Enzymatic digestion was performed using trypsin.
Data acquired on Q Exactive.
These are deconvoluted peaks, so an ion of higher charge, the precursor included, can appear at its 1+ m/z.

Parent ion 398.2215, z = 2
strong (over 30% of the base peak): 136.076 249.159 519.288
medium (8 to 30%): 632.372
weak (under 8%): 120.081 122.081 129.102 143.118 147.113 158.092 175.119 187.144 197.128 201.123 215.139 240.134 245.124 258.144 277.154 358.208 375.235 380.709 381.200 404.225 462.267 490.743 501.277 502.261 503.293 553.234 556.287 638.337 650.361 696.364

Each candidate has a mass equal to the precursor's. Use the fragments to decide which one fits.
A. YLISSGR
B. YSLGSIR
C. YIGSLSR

YIGSLSR, candidate C.

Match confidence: 99%
Annotated peaks:
y(1)	175.119
y(3)	375.235
y(4)	462.267
y(5)	519.288
y(6)	632.372
b(2)	277.154
y(1)-NH3	158.092
y(2)-NH3	245.124
y(3)-NH3	358.208
y(5)-H2O	501.277
y(5)-NH3	502.261
a(2)	249.159
internal-SL	201.123
internal-IGS-H2O	240.134
internal-IGS	258.144
imm Y	136.076